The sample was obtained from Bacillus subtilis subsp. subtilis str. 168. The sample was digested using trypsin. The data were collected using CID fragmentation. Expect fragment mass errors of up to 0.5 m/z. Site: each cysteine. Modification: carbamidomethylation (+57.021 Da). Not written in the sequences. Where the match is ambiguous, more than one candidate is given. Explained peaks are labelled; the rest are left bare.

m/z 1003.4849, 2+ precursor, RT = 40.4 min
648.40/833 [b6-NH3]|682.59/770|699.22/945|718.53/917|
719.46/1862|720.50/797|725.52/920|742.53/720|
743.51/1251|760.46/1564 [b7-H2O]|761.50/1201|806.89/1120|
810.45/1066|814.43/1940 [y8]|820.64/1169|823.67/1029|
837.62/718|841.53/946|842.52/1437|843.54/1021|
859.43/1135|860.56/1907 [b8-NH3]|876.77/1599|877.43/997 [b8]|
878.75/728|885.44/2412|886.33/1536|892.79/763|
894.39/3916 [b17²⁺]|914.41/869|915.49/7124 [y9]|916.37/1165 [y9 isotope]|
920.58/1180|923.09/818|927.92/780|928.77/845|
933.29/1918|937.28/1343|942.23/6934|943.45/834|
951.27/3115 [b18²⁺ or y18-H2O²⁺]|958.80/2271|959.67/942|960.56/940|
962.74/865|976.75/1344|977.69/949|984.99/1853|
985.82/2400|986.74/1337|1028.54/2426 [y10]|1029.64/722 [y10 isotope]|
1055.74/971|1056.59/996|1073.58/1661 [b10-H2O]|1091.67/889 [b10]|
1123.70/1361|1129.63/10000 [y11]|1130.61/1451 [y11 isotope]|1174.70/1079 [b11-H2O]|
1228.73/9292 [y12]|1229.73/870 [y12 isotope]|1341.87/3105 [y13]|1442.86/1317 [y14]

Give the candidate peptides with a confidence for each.
STFNNTIVTITDTHGNAIS [99%]

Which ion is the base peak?
Peak at m/z 1129.63, assigned y11: the last 11 residues (TITDTHGNAIS), charge 1+.

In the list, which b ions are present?
b8, b10 and b17.

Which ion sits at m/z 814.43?
mz=814.43; ion=y8; description=the last 8 residues (DTHGNAIS), charge 1+

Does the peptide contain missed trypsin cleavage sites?
No site was missed.